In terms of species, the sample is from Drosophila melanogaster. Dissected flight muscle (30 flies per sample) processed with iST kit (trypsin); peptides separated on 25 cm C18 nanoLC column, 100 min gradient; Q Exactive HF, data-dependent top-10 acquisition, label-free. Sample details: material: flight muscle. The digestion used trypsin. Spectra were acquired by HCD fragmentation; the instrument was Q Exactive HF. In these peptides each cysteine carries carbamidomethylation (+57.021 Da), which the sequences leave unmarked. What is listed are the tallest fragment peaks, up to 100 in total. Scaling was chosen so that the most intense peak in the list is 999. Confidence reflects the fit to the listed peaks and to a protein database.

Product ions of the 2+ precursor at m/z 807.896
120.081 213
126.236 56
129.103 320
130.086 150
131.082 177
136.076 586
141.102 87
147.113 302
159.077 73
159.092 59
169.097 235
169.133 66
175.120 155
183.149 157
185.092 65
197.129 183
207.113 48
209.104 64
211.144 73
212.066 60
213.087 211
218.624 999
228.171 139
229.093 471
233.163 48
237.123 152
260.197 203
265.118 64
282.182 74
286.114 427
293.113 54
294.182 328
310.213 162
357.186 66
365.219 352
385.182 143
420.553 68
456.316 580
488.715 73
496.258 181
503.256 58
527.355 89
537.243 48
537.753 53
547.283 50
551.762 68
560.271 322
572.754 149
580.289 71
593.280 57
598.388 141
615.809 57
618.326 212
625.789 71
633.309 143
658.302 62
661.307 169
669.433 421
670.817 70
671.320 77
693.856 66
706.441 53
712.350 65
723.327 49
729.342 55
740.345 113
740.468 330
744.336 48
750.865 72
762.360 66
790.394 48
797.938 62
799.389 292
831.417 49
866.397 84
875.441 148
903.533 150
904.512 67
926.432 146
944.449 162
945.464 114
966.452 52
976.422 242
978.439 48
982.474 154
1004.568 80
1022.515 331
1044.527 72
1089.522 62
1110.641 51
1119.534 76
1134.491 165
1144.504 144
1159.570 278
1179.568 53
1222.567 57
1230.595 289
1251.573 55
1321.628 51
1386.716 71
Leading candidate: NNGVAHFLEHMAFK
Estimated confidence: 0.99
PTMs: none; Source protein: Mitochondrial-processing peptidase subunit beta (UQCR-C1, Q9VFF0); Species: Drosophila melanogaster; Stretches of unproven order: none
Peaks accounted for:
229.093 → b2
286.114 → b3
365.219 → y3
1022.515 → y8
294.182 → y2
560.271 → b10(2+)
129.103 → y1-H2O
147.113 → y1
799.389 → precursor-NH3(2+)
1230.595 → y10
1159.570 → y9
120.081 → imm(F)
496.258 → y4
661.307 → b12(2+)
982.474 → b9
130.086 → y1-NH3
875.441 → y7
633.309 → y5
385.182 → b4
740.345 → b7
1119.534 → b10
750.865 → y13(2+)
580.289 → y9(2+)
625.789 → b11(2+)
1386.716 → y12
551.762 → b10-NH3(2+)
762.360 → y6
357.186 → a4
693.856 → y12(2+)
712.350 → a7
212.066 → b2-NH3
593.280 → b6
615.809 → y10(2+)
723.327 → b7-NH3